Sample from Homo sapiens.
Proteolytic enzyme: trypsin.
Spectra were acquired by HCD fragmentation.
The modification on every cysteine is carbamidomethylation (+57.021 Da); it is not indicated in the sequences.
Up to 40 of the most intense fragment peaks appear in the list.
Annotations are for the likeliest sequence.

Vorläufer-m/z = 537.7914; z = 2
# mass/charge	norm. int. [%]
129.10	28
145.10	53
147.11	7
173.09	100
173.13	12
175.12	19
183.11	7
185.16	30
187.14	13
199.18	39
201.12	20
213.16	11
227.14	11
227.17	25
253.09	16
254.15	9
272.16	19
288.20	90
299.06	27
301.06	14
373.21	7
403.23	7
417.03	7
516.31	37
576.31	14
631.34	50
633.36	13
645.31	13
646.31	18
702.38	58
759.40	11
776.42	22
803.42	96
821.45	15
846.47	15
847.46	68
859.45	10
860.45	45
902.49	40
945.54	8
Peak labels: y1 at 175.12, y2 at 288.20, y3 at 403.23, y4 at 516.31, y5 at 631.34, y6 at 702.38, y7 at 803.42, y8 at 902.49, b2 at 173.09, b3 at 272.16, b4 at 373.21, b3-H2O at 254.15, a2 at 145.10, int(VT-CO) at 173.13, int(VT-H2O) at 183.11, int(VT) at 201.12
Leading candidate: TAVTAN[Deamidated]LDIR [99%]
Molecular formula: C45H79N13O17; Theoretical neutral mass: 1073.5717 Da; Mass error: -3.2 ppm; Measured neutral mass: 1073.568 Da